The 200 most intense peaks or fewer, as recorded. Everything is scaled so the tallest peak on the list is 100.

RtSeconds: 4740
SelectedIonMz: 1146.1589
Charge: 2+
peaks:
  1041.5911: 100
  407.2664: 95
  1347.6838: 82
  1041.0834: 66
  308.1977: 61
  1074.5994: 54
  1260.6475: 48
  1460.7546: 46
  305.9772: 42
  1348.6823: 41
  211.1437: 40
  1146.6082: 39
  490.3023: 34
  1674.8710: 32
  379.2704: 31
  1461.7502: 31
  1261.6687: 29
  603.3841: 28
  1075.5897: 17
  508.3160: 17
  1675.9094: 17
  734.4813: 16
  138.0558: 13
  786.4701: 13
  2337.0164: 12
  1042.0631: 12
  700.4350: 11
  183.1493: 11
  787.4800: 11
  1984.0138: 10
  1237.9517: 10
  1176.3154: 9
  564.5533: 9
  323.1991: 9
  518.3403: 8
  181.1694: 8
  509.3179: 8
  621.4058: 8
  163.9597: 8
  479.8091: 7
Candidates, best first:
  [+26.0157]-LAPPLVTLLSGEPEVQYVALR (0.40)
Precursor neutral mass: 2290.303 Da
Fragment annotation: 183.1493: a2, 211.1437: b2, 308.1977: b3, 407.2664: int PPLV, 518.3403: b5, 700.4350: b7-H2O, 1041.0834: y19^2+, 1041.5911: y19^2+ isotope, 1074.5994: y9, 1260.6475: y11, 1347.6838: y12, 1348.6823: y12 isotope, 1460.7546: y13, 1461.7502: y13 isotope, 1674.8710: y15

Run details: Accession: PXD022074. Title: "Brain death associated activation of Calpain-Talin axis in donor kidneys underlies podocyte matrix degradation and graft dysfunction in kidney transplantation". Sample: Homo sapiens. Digestion of the proteins employed trypsin. Acquired on Q Exactive HF.